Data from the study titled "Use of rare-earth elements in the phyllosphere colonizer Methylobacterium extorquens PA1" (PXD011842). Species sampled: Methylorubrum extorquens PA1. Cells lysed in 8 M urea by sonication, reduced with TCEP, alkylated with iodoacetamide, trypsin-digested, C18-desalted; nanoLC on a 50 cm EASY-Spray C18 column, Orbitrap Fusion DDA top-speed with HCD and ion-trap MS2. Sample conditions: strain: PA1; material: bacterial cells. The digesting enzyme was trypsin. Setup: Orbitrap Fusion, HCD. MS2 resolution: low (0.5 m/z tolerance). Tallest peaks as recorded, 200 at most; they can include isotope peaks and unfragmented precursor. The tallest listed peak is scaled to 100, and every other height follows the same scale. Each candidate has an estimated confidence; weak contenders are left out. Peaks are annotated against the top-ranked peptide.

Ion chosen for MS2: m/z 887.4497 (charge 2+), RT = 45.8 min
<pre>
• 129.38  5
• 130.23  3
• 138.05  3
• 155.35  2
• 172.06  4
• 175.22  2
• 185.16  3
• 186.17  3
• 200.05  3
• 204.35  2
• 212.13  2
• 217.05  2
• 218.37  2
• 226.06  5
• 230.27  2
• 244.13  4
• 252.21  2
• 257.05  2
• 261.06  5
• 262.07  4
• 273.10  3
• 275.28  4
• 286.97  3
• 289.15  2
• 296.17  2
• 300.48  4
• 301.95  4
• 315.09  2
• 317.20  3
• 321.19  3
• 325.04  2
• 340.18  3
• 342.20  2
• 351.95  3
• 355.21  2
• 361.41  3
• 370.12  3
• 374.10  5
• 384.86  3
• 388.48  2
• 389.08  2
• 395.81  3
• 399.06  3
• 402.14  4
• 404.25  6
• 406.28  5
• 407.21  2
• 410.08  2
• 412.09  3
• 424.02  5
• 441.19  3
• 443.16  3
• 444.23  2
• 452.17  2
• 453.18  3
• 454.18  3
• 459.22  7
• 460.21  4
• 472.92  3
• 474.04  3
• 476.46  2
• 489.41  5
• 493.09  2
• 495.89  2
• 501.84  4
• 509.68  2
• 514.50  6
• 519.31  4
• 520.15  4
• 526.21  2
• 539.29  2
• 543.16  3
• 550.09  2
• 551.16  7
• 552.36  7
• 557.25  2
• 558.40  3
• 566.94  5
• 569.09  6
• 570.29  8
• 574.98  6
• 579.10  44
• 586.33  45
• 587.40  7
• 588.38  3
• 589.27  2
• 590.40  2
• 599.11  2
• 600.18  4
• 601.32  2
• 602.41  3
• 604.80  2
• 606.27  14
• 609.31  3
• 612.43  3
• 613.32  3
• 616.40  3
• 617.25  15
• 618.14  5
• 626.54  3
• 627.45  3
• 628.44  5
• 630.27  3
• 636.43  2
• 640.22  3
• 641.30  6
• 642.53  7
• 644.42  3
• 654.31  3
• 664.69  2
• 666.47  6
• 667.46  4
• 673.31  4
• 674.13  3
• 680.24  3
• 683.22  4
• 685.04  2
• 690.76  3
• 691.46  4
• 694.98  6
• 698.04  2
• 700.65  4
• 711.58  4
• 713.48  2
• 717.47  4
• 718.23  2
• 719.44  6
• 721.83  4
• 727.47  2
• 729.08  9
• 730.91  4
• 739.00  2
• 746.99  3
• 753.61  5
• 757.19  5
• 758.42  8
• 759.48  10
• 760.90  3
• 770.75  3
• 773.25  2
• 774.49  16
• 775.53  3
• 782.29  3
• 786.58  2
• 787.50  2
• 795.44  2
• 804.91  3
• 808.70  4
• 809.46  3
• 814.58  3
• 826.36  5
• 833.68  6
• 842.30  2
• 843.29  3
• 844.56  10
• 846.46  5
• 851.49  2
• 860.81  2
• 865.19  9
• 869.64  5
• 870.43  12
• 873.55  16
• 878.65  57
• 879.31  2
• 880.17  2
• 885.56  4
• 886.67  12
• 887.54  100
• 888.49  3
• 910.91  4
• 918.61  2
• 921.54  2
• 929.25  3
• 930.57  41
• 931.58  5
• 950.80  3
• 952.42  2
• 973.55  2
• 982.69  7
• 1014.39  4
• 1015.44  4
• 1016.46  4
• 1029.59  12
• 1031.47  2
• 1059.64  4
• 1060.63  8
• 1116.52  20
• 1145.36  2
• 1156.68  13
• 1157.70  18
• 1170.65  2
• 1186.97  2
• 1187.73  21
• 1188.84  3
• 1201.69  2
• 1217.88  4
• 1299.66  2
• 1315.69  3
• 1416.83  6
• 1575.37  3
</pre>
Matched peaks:
- 175.22: y1 +R
- 489.41: y5
- 586.33: y6 +P
- 774.49: y8 +GM
- 873.55: y9 +V
- 930.57: y10 +G
- 1029.59: y11 +V
- 1116.52: y12 +S
- 1187.73: y13 +A
- 1315.69: y14 +Q
- 1416.83: y15 +T
- 759.48: y16^2 +T
- 459.22: b5
- 587.40: b6 +Q
- 844.56: b9 +ASV
- 340.18: b4-H2O
- 570.29: b6-NH3
- 641.30: b7-NH3
- 727.47: b8-H2O
- 878.65: precursor-H2O^2
- 588.38: b6+i
- 775.53: y8+i
- 931.58: y10+i
- 1188.84: y13+i
Match: QAGTTQASVGVGMPGAVSR [99%]
Theoretical neutral mass: 1772.8839 Da | Mass error: +0.5 ppm | Cleavages seen: 12 of 18 | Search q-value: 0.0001 | Taxon: Methylorubrum extorquens